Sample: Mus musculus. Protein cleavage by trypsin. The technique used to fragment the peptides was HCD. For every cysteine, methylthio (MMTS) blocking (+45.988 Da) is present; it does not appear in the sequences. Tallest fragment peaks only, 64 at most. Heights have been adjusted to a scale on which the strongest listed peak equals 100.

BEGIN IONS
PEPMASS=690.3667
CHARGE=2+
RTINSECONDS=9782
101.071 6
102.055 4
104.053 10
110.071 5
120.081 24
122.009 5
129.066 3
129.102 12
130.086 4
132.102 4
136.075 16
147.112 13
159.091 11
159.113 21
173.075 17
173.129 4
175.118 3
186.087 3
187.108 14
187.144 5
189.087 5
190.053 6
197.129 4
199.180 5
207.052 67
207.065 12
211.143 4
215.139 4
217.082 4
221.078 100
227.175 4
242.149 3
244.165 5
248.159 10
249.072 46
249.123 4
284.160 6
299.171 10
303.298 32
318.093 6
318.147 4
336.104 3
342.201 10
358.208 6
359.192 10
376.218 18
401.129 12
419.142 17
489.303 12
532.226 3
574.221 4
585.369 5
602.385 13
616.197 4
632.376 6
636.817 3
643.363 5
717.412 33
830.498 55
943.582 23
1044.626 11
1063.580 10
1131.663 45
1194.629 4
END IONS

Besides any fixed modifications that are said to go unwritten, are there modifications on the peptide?
Nope.

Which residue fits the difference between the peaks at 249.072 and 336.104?
The gap amounts to 87.032; the matching residue is serine (S) at residue mass 87.032.

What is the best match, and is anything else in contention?
1) CVSTLLDLIQTK (99%)

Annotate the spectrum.
| m/z | ion |
|---|---|
| 147.112 | y1 +K |
| 248.159 | y2 +T |
| 376.218 | y3 +Q |
| 489.303 | y4 +I |
| 602.385 | y5 +L |
| 717.412 | y6 +D |
| 830.498 | y7 +L |
| 943.582 | y8 +L |
| 1044.626 | y9 +T |
| 1131.663 | y10 +S |
| 249.072 | b2 +CV |
| 336.104 | b3 +S |
| 129.102 | y1-H2O |
| 130.086 | y1-NH3 |
| 358.208 | y3-H2O |
| 359.192 | y3-NH3 |
| 318.093 | b3-H2O |
| 419.142 | b4-H2O |
| 532.226 | b5-H2O |
| 122.009 | a1 |
| 221.078 | a2 |
| 159.113 | internal-VS-CO |
| 187.108 | internal-VS |
| 187.144 | internal-TL-CO |
| 189.087 | internal-ST |
| 197.129 | internal-TL-H2O |
| 199.180 | internal-LL-CO |
| 215.139 | internal-TL |
| 227.175 | internal-LL |
| 242.149 | internal-IQ |
| 342.201 | internal-LLD |
| 101.071 | Imm-Q |